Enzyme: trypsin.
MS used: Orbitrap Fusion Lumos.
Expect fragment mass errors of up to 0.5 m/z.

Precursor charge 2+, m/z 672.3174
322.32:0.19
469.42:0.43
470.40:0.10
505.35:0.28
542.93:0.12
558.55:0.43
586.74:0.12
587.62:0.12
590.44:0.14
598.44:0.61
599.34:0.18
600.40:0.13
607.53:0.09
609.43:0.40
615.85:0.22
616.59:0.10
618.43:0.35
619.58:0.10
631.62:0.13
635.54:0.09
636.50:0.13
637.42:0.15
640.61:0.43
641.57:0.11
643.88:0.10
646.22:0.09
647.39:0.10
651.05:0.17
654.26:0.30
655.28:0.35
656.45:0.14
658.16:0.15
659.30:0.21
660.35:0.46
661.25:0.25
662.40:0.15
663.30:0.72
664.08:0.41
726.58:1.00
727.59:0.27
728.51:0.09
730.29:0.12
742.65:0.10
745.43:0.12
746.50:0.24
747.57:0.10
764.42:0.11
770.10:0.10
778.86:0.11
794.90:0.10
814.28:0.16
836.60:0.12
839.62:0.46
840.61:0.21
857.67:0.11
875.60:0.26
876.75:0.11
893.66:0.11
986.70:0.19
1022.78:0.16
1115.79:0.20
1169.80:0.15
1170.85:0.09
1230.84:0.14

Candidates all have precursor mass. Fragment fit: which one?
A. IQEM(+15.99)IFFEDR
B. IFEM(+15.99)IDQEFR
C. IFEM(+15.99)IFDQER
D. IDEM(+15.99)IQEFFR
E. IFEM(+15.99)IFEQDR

Which one? D, IDEM(+15.99)IQEFFR.

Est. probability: 0.99
Marked peaks: 322.32 -> y2, 469.42 -> y3, 470.40 -> y3 M+1, 505.35 -> b4, 558.55 -> y8^2, 590.44 -> a5, 598.44 -> y4, 599.34 -> y4 M+1, 618.43 -> b5, 619.58 -> b5 M+1, 663.30 -> precursor-H2O^2, 726.58 -> y5, 727.59 -> y5 M+1, 746.50 -> b6, 747.57 -> b6 M+1, 839.62 -> y6, 840.61 -> y6 M+1, 875.60 -> b7, 876.75 -> b7 M+1, 986.70 -> y7, 1115.79 -> y8, 1169.80 -> b9, 1170.85 -> b9 M+1, 1230.84 -> y9